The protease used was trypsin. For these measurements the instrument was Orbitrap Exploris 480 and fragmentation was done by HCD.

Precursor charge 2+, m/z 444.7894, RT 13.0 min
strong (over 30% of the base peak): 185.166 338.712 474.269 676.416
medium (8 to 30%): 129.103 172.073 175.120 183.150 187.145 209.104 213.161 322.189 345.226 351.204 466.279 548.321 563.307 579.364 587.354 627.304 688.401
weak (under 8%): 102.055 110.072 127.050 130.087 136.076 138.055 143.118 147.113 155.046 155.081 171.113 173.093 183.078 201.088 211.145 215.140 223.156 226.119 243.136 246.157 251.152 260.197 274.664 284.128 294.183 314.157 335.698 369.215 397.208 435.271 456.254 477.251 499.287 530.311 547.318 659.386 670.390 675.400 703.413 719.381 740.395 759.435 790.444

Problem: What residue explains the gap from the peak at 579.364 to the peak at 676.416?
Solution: The step is 97.052; proline (P) has residue mass 97.053 and matches it.

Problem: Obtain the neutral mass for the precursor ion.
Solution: (m/z − 1.00728) × 2 = 887.564 Da.

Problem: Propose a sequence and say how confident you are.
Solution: LVPIYRK - 0.95

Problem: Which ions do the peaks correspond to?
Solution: y5 2+ (338.712), y5 (676.416), a2 (185.166), y3 (466.279), y4 (579.364), internal PI-CO (183.150), b2 (213.161), y1-H2O (129.103), internal PI (211.145), y1 (147.113), y5-NH3 (659.386), imm(Y) (136.076), internal PIYR (530.311), y1-NH3 (130.087)

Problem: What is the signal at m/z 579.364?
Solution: The peak at m/z 579.364 belongs to y4, i.e. the last 4 residues (IYRK), charge 1+.

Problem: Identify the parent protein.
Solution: L-glutamate gamma-semialdehyde dehydrogenase (putA, Q725V6, Nitratidesulfovibrio vulgaris), residues 228 to 234.